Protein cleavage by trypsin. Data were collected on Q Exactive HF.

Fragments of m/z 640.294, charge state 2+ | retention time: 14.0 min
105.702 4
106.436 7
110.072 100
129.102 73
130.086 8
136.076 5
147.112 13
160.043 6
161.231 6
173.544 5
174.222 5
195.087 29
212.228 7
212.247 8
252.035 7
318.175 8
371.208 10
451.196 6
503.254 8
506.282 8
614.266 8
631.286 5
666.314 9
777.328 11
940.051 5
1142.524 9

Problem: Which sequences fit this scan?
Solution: HGANAYYGQGNK (confidence 99%)

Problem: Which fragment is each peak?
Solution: immonium H 110.07, y1-H2O 129.10, b2 195.09, y1 147.11, b7 777.33, y11 1142.52, y6 666.31, b6 614.27, y5 503.25, y1-NH3 130.09, y3 318.18, b5 451.20, immonium Y 136.08, p-H2O^2+ 631.29

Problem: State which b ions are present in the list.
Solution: b2, b5, b6 and b7.

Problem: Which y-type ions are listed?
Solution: y1, y3, y5, y6 and y11.

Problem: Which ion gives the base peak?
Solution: m/z 110.072: immonium H, the immonium ion of histidine.